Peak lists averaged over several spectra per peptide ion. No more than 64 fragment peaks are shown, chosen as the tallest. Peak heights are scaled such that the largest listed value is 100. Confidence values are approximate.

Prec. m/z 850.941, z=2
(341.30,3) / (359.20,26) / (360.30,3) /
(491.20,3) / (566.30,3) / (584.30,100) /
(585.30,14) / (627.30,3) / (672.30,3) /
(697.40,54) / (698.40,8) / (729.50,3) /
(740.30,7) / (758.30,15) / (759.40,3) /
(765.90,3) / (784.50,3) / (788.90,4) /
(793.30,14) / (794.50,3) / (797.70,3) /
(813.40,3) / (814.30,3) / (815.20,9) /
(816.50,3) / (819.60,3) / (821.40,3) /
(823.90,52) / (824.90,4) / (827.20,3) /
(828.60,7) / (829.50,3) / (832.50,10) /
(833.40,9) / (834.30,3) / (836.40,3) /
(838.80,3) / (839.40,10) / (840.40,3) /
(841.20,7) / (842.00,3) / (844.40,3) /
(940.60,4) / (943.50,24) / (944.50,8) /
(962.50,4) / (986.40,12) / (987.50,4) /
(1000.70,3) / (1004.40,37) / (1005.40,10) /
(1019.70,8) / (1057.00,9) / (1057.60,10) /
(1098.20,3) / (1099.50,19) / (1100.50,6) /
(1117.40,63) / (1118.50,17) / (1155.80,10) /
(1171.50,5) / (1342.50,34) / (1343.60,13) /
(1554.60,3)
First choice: GLTEEDIVFLPQPDK
How sure: 99%
PTMs: none; Bonds covered: 8 of 14; Order not fixed by the main ion series: G1-L2, T3-E5, D6-I7, P11-Q12, P13-D14
Fragment matches:
y3: 359.20
y3 M+1: 360.30
y5-H2O: 566.30
y5: 584.30
y5 M+1: 585.30
b6-H2O: 627.30
y6: 697.40
y6 M+1: 698.40
b7-H2O: 740.30
b7: 758.30
b7 M+1: 759.40
y13 2+: 765.90
b8-H2O: 839.40
y7: 844.40
y8: 943.50
y8 M+1: 944.50
b9-H2O: 986.40
b9-H2O M+1: 987.50
b9: 1004.40
b9 M+1: 1005.40
b10-H2O: 1099.50
b10-H2O M+1: 1100.50
b10: 1117.40
b10 M+1: 1118.50
y10: 1171.50
b12: 1342.50
b12 M+1: 1343.60
b14: 1554.60

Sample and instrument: The sample originates from Rattus norvegicus. Fragment ions were generated by CID. Fragment masses are of low resolution, good to about 0.5 m/z.